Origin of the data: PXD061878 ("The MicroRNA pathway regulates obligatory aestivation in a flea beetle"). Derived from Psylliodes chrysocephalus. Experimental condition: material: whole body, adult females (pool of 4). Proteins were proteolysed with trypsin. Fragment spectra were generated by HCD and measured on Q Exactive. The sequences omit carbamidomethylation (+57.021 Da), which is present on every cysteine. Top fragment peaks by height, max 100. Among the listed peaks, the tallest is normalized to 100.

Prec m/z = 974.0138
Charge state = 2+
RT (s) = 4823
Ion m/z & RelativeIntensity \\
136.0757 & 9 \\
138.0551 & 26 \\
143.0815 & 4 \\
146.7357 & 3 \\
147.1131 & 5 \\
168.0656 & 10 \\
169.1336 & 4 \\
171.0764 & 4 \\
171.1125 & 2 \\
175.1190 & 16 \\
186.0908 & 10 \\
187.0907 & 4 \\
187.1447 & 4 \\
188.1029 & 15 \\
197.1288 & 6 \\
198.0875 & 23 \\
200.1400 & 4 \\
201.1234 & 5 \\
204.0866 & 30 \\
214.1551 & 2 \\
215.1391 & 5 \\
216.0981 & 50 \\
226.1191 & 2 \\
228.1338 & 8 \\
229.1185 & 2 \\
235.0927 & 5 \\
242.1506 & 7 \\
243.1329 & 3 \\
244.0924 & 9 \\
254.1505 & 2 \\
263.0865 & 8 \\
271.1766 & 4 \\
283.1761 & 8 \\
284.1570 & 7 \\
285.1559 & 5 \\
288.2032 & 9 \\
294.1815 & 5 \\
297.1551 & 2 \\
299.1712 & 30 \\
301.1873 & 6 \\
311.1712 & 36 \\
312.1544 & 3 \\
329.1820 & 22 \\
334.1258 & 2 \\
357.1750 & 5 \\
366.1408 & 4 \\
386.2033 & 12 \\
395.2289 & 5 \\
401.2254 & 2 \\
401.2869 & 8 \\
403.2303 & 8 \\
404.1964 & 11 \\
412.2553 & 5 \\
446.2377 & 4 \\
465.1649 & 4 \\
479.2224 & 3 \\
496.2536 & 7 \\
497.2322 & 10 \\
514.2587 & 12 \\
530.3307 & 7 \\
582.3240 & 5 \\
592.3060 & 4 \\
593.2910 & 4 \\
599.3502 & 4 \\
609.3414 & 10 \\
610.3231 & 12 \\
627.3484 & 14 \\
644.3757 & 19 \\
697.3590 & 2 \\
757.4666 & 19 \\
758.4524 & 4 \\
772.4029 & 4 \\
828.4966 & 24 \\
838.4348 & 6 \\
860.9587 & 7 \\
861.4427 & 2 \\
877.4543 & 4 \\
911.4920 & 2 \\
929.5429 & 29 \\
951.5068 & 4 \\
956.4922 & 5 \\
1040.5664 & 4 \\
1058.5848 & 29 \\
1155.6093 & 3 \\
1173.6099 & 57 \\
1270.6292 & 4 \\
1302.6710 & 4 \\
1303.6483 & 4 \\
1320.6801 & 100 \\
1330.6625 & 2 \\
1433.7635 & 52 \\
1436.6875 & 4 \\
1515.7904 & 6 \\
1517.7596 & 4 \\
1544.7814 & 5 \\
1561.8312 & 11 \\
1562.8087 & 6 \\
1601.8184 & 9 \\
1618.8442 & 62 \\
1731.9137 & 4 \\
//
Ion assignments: {"y1": 175.1190, "y2": 288.2032, "y3": 401.2869, "y4": 530.3307, "y5": 644.3757, "y7": 828.4966, "y8": 929.5429, "y9": 1058.5848, "y10": 1173.6099, "y11": 1320.6801, "y12": 1433.7635, "y13": 1561.8312, "y14": 1618.8442, "y15": 1731.9137, "b2": 216.0981, "b3": 329.1820, "b4": 386.2033, "b5": 514.2587, "b6": 627.3484, "b12": 1303.6483, "y2-17": 271.1766, "y9-18": 1040.5664, "y10-18": 1155.6093, "y11-18": 1302.6710, "y13-18(2+)": 772.4029, "y14-17": 1601.8184, "b2-18": 198.0875, "b3-18": 311.1712, "b3-17": 312.1544, "b5-18": 496.2536, "b5-17": 497.2322, "b6-18": 609.3414, "b6-17": 610.3231, "a2": 188.1029, "a3": 301.1873, "a6": 599.3502, "internal IG": 171.1125, "internal TI-28": 187.1447, "internal TI-18": 197.1288, "internal LN-28": 200.1400, "internal QL-28": 214.1551, "internal TI": 215.1391, "internal LN": 228.1338, "internal QL": 242.1506, "internal EL": 243.1329, "internal NE": 244.0924, "internal IGQ": 299.1712, "internal LNE": 357.1750, "internal IGQL": 412.2553, "internal GQLF": 446.2377}
Proposed peptides:
  NTIGQLFDETALNELIR [99%]
Modified residues: none | Elemental formula: C85H139N23O29 | Calculated mass: 1946.0109 Da | Mass error: +1.1 ppm | Intensity explained: 73% | Bond coverage: 14 of 16 | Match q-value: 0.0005 | Taxon: Psylliodes chrysocephalus | Measured neutral mass: 1946.013 Da | Cleavage: one end was not made by the enzyme | Order not shown by the fragments: N1-T2, A11-L12